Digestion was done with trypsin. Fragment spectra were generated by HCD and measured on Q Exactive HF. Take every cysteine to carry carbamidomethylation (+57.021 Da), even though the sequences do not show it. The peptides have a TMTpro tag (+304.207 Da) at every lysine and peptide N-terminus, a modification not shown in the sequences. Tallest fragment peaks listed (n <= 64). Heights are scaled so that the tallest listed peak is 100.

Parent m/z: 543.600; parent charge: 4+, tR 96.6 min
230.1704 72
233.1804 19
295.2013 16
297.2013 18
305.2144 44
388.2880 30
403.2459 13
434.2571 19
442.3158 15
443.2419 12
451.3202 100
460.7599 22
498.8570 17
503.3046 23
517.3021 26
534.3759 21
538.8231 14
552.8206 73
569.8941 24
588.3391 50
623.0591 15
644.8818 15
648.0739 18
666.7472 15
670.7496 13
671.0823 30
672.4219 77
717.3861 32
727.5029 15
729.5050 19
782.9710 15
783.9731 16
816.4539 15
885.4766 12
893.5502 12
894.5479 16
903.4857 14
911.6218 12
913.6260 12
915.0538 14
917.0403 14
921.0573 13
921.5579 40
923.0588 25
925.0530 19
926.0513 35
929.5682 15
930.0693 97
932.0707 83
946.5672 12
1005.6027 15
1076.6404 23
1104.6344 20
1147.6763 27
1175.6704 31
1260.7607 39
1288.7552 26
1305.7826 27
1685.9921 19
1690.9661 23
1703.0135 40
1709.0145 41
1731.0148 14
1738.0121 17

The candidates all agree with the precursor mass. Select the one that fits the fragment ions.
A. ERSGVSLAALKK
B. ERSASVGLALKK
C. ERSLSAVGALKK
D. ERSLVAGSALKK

Answer: A
In terms of matched b and y ions, the counts are 14 for A, 11 for B, 11 for C and 11 for D.

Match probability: 0.99
Peak labels:
305.2144  tag ion
434.2571  b1
442.3158  y2^2
451.3202  y1
460.7599  b6^2
498.8570  y3^2
517.3021  b7^2
534.3759  y4^2
552.8206  b8^2
569.8941  y5^2
588.3391  b9^2
644.8818  b10^2
717.3861  b4-17
816.4539  b5-17
903.4857  b6-17
1076.6404  a8
1104.6344  b8
1147.6763  a9
1175.6704  b9
1260.7607  a10
1288.7552  b10